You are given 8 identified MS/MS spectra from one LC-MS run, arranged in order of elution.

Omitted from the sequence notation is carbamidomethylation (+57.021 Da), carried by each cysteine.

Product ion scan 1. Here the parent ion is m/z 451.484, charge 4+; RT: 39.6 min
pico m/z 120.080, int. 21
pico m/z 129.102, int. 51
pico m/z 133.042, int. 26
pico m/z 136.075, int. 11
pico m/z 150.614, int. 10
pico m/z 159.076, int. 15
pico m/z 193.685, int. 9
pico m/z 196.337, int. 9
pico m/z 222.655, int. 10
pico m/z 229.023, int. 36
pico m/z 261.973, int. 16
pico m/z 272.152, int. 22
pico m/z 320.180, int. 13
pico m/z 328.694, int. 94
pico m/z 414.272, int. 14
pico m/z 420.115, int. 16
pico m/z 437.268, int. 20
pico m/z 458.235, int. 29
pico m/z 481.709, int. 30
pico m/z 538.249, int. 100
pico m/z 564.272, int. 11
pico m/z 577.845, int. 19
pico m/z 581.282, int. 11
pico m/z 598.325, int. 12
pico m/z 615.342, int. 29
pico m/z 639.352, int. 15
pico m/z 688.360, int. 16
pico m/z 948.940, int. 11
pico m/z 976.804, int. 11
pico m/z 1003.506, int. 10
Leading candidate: KVSVNSLCSGDPDRRL
P(correct): 90%
Species: Homo sapiens
Annotated peaks: immonium C(cam) 133.042, y(3) 2+ 222.655, y(5)-NH3 2+ 320.180, y(5) 2+ 328.694, b(4) 414.272, internal CSGD 420.115, y(8) 2+ 458.235, y(9) 2+ 538.249, b(6)-NH3 598.325, b(6) 615.342, y(5)-NH3 639.352

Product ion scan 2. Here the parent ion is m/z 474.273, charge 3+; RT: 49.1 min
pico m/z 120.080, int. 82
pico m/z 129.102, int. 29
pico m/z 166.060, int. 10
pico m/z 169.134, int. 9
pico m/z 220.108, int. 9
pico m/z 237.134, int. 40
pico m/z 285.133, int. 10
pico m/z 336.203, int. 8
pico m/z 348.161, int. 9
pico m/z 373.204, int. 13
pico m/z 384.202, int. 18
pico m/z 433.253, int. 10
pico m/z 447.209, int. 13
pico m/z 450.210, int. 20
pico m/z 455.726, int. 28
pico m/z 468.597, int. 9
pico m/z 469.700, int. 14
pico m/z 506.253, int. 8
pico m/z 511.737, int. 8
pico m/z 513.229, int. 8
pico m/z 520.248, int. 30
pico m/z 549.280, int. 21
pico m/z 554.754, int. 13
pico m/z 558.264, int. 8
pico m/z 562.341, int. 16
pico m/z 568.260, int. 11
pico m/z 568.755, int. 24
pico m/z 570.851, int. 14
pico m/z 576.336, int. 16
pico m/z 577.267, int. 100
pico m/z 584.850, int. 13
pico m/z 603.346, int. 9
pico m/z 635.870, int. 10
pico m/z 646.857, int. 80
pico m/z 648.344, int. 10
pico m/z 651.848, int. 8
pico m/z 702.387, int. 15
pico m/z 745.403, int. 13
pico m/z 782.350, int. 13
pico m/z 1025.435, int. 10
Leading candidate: KSSRFLPRPVFS
P(correct): 90%
Species: Homo sapiens
Annotated peaks: immonium F 120.080, precursor-NH3 3+ 468.597, b(10)-NH3 2+ 576.336, b(10) 2+ 584.850, y(10) 2+ 603.346, y(11) 2+ 646.857, y(6) 702.387

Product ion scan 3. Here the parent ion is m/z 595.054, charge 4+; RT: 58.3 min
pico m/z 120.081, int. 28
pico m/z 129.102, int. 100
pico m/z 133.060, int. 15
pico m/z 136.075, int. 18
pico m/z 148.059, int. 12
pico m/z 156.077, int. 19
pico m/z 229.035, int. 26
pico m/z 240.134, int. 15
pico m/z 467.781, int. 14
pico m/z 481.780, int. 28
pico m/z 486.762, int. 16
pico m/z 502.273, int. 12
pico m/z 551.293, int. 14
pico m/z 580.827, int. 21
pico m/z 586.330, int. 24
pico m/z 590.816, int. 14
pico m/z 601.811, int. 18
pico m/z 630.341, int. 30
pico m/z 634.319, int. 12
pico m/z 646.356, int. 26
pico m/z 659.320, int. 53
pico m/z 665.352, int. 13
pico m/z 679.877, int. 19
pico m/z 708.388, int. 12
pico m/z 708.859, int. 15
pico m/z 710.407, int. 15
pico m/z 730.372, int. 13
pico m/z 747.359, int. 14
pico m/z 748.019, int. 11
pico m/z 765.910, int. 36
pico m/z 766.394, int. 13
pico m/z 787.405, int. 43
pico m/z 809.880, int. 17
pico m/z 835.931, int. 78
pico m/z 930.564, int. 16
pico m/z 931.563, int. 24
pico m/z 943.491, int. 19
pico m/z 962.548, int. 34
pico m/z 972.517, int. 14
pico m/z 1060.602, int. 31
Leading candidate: KQLFEIDSVDTEGKGDIQQAR
P(correct): 99%
Species: Homo sapiens
Annotated peaks: b(2)-H2O 2+ 120.081, b(2)-NH3 240.134, y(9) 2+ 486.762, y(4) 502.273, y(10) 2+ 551.293, y(11) 2+ 601.811, b(5) 646.356, y(12) 2+ 659.320, y(13) 2+ 708.859, y(6) 730.372, y(7) 787.405, y(15) 2+ 809.880, b(8)-H2O 943.491, y(9) 972.517

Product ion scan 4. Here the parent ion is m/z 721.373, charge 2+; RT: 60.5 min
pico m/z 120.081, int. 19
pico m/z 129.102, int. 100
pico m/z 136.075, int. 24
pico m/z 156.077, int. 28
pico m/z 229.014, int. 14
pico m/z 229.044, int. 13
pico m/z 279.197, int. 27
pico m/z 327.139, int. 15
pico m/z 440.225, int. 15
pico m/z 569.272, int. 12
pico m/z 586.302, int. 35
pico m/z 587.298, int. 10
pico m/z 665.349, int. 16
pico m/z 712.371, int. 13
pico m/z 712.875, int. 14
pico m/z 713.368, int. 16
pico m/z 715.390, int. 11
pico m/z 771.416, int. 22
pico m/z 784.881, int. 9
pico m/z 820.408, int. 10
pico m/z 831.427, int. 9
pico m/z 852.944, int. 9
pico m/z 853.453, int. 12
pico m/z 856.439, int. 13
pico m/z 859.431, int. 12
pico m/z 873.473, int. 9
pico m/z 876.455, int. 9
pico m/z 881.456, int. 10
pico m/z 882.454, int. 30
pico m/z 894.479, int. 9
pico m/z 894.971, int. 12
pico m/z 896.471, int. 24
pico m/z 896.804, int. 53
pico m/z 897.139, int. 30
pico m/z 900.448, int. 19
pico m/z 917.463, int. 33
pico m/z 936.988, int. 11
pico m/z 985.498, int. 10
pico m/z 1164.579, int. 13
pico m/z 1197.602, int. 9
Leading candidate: KAGQVFLEELGNH
P(correct): 90%
Species: Homo sapiens
Annotated peaks: immonium F 120.081, y(1) 156.077, y(3) 327.139, y(4) 440.225, y(5) 569.272, precursor-H2O 2+ 712.371, precursor-NH3 2+ 712.875, b(8) 873.473, b(9)-NH3 985.498

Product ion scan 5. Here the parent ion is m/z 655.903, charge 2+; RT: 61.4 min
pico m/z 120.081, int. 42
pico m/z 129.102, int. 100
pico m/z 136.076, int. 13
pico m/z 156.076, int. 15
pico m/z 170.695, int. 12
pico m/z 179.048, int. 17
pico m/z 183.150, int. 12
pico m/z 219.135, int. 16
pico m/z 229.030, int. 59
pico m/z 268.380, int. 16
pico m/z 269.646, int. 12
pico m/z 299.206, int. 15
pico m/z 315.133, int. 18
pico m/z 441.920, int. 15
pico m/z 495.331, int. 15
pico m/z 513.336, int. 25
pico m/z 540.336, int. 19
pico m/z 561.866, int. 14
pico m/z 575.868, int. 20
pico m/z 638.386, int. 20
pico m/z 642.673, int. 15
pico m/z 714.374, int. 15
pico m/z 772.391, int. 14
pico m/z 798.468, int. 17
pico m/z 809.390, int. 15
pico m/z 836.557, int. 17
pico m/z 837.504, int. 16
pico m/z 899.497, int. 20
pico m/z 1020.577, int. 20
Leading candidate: KGLLTPIIKDAAA
P(correct): 90%
Species: Homo sapiens
Annotated peaks: b(3) 299.206, b(5)-H2O 495.331, b(5) 513.336, internal PIIKDA 638.386, y(8) 798.468, b(8) 836.557

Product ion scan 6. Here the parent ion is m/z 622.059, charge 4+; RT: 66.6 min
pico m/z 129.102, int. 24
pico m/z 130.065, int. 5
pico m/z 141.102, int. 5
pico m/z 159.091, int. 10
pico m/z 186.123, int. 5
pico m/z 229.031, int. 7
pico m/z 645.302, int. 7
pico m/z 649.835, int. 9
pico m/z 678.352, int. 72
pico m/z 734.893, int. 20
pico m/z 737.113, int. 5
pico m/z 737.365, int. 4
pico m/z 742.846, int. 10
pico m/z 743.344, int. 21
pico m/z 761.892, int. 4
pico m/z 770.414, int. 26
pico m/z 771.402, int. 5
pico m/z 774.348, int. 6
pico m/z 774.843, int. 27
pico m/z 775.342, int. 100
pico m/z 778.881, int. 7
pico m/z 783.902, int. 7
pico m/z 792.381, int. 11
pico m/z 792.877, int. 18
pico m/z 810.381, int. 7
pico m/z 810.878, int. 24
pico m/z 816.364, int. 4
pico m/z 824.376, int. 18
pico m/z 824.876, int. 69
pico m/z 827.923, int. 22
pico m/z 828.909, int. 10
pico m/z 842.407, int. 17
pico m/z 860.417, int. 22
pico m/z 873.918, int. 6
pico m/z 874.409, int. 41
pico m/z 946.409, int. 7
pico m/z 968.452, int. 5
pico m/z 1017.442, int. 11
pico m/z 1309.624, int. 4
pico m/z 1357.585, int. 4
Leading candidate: KICDQWDALGSLTHSRREALE
P(correct): 90%
Species: Homo sapiens
Annotated peaks: immonium W 159.091, b(5) 645.302, y(11) 2+ 649.835, y(12) 2+ 678.352, y(13) 2+ 734.893, y(14)-NH3 2+ 761.892, y(14) 2+ 770.414, y(15) 2+ 827.923, b(7) 946.409, b(8) 1017.442

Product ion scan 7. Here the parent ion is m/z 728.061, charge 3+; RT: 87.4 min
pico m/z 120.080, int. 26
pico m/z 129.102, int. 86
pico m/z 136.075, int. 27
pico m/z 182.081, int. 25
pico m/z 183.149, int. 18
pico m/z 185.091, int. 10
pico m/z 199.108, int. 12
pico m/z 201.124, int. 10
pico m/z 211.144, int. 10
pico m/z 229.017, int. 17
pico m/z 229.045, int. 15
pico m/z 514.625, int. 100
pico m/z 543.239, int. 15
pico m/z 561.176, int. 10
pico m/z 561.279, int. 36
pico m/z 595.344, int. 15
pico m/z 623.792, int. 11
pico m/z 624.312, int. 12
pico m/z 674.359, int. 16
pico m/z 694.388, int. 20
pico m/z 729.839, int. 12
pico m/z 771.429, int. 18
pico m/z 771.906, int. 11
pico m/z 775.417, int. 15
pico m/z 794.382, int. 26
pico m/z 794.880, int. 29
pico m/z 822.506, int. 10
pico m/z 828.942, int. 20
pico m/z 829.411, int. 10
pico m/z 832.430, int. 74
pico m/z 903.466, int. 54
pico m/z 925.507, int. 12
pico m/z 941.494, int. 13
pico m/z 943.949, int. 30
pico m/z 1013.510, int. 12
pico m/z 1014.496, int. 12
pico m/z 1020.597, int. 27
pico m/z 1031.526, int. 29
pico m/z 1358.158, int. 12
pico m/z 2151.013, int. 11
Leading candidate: KVPLPSLSPTMQAGTIARWE
P(correct): 90%
Species: Homo sapiens
Annotated peaks: b(2)-NH3 211.144, y(4) 561.279, internal PLPSLS 595.344, y(11)-NH3 2+ 623.792, y(5) 674.359, y(6) 775.417, b(8) 822.506, y(7) 832.430, y(8) 903.466, y(9)-H2O 1013.510, y(9)-NH3 1014.496, b(10) 1020.597, y(9) 1031.526

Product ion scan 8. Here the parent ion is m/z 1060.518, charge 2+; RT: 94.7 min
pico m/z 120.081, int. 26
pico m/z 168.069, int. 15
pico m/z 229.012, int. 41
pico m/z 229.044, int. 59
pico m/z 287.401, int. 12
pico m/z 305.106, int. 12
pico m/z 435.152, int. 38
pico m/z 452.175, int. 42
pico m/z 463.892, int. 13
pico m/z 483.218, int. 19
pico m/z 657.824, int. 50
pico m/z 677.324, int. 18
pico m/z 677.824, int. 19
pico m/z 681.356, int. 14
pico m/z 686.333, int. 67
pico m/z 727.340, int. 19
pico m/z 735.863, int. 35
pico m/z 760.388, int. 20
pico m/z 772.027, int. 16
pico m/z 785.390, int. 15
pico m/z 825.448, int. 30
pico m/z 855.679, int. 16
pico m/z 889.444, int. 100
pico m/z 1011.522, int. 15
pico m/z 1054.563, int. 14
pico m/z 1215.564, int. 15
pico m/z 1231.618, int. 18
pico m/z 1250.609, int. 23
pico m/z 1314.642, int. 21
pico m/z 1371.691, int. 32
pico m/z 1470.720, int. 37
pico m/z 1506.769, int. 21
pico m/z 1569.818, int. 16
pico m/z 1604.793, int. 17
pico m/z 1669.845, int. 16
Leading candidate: KGM[Oxidation]SLNLEPDNVGVVVFGND
P(correct): 90%
Species: Homo sapiens
Annotated peaks: immonium F 120.081, y(3) 305.106, y(4)-NH3 435.152, y(4) 452.175, internal PDNVG 483.218, b(12) 2+ 657.824, b(13)-H2O 2+ 677.324, b(13)-NH3 2+ 677.824, b(13) 2+ 686.333, b(14)-NH3 2+ 727.340, b(14) 2+ 735.863, b(7) 760.388, b(15) 2+ 785.390, b(8)-CH4SO 825.448, b(8) 889.444, b(11) 1215.564, y(12) 1231.618, b(12) 1314.642, b(14) 1470.720, b(15) 1569.818

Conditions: The biological material was derived from Homo sapiens. Experimental condition: material: frontal cortex; clinical group: Alzheimer's disease. Proteolytic enzyme: Lys-N. For these measurements the instrument was Orbitrap Eclipse and fragmentation was done by HCD.